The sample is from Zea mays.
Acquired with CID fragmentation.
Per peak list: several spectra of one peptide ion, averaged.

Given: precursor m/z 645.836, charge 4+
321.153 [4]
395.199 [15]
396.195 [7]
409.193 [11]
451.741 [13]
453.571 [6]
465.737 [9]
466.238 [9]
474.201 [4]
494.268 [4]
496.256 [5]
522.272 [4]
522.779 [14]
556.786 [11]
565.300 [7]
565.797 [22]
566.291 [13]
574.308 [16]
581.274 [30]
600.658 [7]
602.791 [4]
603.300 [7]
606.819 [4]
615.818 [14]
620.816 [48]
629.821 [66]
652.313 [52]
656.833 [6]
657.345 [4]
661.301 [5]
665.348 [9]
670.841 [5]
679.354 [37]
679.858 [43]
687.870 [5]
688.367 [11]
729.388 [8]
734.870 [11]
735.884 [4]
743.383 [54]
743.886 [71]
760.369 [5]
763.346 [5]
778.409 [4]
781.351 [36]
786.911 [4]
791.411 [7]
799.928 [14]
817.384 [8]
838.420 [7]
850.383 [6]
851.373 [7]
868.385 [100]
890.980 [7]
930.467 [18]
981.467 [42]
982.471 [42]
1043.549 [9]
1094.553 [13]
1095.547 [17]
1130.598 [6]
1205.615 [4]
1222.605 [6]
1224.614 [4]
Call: GVVHTHEGILSQVQ(+0.98)ILSEAWGYR 0.90 / GVVHTHEGILSQ(+0.98)VQILSEAWGYR 0.10
PTMs: deamidation on Q14; Calculated monoisotopic mass: 2579.3132 Da; Share of listed intensity explained: 77%; Bond coverage: 15 of 22; Order taken from the database: G1-T5, H6-E7, G21-R23
Explained peaks, taking the likeliest candidate: {"321.153": "y2-NH3", "395.199": "y3", "409.193": "b8^2", "465.737": "b9^2", "466.238": "b9^2 iso1", "494.268": "b5", "496.256": "b14^3", "522.272": "b10^2", "556.786": "b11-H2O^2", "565.797": "b11^2", "566.291": "b11^2 iso1", "581.274": "y4", "600.658": "b17^3", "603.300": "y10-H2O^2", "620.816": "b12-H2O^2", "629.821": "b12^2", "652.313": "y5", "670.841": "b13-NH3^2", "679.354": "b13^2", "679.858": "b13^2 iso1", "734.870": "b14-H2O^2", "743.886": "b14^2", "760.369": "b7", "763.346": "y6-H2O", "781.351": "y6", "791.411": "b15-H2O^2", "817.384": "b8", "850.383": "y7-H2O", "851.373": "y7-NH3", "868.385": "y7", "930.467": "b9", "981.467": "y8", "982.471": "y8 iso1", "1043.549": "b10", "1094.553": "y9", "1095.547": "y9 iso1", "1130.598": "b11"}